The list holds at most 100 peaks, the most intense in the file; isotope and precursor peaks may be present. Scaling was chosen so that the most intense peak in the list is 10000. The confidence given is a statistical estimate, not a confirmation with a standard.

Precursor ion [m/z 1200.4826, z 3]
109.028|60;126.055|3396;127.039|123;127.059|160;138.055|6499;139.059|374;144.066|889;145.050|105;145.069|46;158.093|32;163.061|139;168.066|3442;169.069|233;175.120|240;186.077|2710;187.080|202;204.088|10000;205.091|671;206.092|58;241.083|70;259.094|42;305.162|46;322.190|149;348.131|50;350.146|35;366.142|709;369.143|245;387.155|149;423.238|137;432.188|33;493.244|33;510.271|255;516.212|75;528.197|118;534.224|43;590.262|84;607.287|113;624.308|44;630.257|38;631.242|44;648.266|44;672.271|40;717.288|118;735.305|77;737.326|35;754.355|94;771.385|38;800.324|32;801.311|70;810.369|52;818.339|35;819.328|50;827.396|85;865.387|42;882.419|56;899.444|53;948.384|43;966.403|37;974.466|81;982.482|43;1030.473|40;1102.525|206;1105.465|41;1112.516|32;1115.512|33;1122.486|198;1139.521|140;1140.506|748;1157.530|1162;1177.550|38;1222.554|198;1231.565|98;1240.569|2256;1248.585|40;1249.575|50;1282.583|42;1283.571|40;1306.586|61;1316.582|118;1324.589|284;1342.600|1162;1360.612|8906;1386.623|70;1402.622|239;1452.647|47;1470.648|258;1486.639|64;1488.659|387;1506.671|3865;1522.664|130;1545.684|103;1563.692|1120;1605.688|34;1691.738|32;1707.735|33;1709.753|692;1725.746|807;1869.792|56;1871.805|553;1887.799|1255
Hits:
- EEQFNSTFR, glycosylated (about 2442 Da of glycan, composition uncertain): 90%
Precursor neutral mass: 3598.426 Da
Annotated peaks:
138.055  oxonium HexNAc fragment
139.059  oxonium HexNAc fragment 13C
144.066  oxonium HexNAc fragment
145.069  oxonium HexNAc fragment 13C
168.066  oxonium HexNAc-2H2O
169.069  oxonium HexNAc-2H2O 13C
175.120  y1
186.077  oxonium HexNAc-H2O
187.080  oxonium HexNAc-H2O 13C
204.088  oxonium HexNAc
205.091  oxonium HexNAc 13C
206.092  oxonium HexNAc 13C2
322.190  y2
366.142  oxonium HexHexNAc
369.143  b3-18
387.155  b3
423.238  y3
510.271  y4
528.197  oxonium Hex2HexNAc
607.287  y5-17
717.288  b6-18
1157.530  Y0
1360.612  Y1
1506.671  Y1+Fuc
1563.692  Y2
1709.753  Y2+Fuc
1725.746  Y3
1887.799  Y4

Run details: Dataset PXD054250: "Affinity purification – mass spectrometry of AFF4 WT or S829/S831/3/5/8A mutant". Sampled organism(s): Homo sapiens. Protein cleavage by trypsin. Acquisition was done on Orbitrap Fusion Lumos. Note that fragments of known charge are reported as if singly charged.